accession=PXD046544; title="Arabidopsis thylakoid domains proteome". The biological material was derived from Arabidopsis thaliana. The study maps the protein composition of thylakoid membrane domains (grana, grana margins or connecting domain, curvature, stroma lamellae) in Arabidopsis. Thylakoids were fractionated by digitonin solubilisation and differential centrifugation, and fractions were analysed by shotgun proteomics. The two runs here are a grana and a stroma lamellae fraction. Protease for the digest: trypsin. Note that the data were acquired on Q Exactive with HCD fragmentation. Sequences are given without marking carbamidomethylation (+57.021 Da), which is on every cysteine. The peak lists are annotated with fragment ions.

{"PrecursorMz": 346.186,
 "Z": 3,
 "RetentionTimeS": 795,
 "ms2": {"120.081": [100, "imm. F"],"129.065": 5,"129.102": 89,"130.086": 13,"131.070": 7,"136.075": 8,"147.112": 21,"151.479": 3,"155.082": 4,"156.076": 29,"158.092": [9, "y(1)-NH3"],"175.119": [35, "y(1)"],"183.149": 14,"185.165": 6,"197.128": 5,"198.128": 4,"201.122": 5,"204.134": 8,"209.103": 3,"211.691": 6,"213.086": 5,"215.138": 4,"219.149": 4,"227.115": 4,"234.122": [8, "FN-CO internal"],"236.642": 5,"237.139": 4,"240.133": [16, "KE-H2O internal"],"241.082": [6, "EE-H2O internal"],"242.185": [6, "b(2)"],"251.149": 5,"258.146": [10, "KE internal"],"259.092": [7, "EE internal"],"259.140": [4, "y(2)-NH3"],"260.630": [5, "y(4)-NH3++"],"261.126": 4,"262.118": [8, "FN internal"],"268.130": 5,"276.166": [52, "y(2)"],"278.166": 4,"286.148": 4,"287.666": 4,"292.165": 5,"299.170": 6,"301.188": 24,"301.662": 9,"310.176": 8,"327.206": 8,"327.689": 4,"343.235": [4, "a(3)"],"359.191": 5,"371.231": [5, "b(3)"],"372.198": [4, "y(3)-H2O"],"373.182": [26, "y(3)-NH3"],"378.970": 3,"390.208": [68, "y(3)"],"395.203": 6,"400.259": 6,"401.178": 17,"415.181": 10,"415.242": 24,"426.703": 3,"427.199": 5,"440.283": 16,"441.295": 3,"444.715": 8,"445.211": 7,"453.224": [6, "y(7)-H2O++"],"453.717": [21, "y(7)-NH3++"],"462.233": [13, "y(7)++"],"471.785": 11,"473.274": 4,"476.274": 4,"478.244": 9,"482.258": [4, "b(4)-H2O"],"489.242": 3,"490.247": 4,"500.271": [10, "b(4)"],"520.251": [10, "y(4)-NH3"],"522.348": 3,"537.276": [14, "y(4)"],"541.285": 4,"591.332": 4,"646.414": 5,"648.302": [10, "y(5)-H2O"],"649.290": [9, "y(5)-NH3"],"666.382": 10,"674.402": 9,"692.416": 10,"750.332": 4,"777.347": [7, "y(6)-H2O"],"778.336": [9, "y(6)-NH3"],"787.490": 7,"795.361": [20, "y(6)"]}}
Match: LKEEFNTR 99%
Bond coverage: 7 of 7
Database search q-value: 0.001
Order not shown by the fragments: none